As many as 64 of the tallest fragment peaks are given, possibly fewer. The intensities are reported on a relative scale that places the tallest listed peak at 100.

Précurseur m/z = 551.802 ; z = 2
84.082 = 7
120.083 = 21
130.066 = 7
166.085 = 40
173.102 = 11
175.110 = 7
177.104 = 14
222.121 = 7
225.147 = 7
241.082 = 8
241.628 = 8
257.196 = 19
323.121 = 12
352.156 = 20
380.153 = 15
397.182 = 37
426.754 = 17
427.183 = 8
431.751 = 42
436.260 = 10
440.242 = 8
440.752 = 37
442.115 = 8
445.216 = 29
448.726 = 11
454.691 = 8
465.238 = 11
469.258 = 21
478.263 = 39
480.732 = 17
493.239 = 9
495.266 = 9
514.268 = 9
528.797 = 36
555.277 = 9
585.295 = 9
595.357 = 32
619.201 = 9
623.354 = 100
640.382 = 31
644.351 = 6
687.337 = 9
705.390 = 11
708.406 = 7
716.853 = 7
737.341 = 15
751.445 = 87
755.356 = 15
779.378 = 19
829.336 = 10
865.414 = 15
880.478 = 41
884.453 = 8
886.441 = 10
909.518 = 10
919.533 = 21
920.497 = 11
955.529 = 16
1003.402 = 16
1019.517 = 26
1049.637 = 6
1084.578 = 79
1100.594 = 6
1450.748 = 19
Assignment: [Gln->pyro-Glu]-QERLLKEGF
Estimated confidence: 99%
Modifications: cyclisation to pyroglutamate on the N-terminus | Share of listed intensity explained: 43% | Bonds covered: 6 of 8 | Taxon: Homo sapiens | Observed mass: 1101.589 Da | Order not fixed by the main ion series: Q1-E2
Interpreted peaks: 166.09 is y1; 352.16 is y3; 241.08 is b2; 397.18 is b3; 623.35 is b5; 751.45 is b6; 880.48 is b7; 440.75 is b7^2; 469.26 is b8^2; 380.15 is b3-NH3; 493.24 is b4-NH3; 431.75 is b7-H2O^2; 920.50 is b8-NH3; 595.36 is a5; 84.08 is K-NH3 immonium; 120.08 is F immonium

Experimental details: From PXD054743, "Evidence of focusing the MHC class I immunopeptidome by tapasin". This sample is of Homo sapiens origin. Recorded for this sample: strain: LCL 721.220; material: B-lymphoblast cell line; genotype: HLA-B*44:05 with tapasin; extract: MHC class I immunoaffinity purified peptides, acid eluted; fraction: 6. These peptides were analyzed without prior protease digestion. Mass spectrometer: TripleTOF 5600.